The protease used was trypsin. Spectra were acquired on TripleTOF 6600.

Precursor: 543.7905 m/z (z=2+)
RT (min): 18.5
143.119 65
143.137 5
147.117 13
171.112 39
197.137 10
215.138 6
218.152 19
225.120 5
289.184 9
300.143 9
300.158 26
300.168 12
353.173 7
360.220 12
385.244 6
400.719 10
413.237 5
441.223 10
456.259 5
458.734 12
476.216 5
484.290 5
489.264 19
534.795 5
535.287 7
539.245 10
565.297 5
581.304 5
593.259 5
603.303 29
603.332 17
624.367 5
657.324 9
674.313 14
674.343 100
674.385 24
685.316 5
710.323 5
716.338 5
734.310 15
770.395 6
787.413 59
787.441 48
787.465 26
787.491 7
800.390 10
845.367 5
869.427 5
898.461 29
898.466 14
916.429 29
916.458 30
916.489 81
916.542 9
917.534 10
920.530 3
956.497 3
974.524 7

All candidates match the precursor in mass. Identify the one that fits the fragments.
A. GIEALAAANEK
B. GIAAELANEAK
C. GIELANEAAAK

C (GIELANEAAAK).

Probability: 0.99
Matched peaks:
mz,ion
147.12,y1
218.15,y2
289.18,y3
360.22,y4
489.26,y5
603.30,y6
674.34,y7
787.44,y8
916.46,y9
458.73,y9++
171.11,b2
300.16,b3
413.24,b4
484.29,b5
869.43,b9
657.32,y7-NH3
770.40,y8-NH3
898.46,y9-H2O
581.30,b6-NH3
710.32,b7-NH3
143.12,a2
385.24,a4
534.80,precursor-H2O++
535.29,precursor-NH3++